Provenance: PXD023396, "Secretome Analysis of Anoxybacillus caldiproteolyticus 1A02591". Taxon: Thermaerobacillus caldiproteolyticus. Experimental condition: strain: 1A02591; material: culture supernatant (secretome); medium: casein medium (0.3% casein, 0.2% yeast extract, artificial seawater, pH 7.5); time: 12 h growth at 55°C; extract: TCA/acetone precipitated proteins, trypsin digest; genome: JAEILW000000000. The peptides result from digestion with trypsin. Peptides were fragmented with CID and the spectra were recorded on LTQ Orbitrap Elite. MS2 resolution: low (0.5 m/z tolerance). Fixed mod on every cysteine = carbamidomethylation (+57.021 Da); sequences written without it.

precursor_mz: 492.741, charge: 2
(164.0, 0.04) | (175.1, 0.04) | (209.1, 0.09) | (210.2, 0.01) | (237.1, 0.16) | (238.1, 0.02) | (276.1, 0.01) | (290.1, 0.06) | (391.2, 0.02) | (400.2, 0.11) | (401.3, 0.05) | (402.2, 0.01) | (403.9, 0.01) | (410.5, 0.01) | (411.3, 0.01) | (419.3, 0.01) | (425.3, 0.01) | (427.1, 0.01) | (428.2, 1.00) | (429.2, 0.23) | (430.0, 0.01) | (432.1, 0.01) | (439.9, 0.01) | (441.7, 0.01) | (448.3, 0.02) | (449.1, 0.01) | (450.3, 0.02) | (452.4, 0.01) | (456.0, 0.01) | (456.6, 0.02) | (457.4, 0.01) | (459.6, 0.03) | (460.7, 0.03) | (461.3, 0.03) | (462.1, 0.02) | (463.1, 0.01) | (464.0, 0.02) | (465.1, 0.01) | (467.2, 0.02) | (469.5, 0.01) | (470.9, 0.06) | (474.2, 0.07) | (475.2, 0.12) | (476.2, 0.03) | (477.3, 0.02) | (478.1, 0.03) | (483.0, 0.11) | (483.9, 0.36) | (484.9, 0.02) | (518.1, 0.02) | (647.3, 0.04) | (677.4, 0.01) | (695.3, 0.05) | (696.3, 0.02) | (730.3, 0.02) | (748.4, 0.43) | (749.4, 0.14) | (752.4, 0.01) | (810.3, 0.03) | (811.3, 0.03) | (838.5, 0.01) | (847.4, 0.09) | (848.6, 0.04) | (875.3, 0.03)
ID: HVTEVEDR
ID confidence: confident, 99%
Mods: none
Molecular formula: C40H65N13O16
Calculated mass: 983.4672 Da
Intensity explained: 39%
Protein match: D-3-phosphoglycerate dehydrogenase (HNR31_000011, A0A7V9Z395)
Precursor neutral mass: 983.467 Da
Order not fixed by the main ion series: V5-E6
Peaks accounted for:
- 748.4: y6
- 483.9: precursor-18^2
- 237.1: b2
- 749.4: y6+i
- 209.1: a2
- 847.4: y7
- 290.1: y2
- 695.3: b6
- 848.6: y7+i
- 175.1: y1
- 647.3: y5
- 810.3: b7
- 467.2: b4
- 518.1: y4
- 696.3: b6+i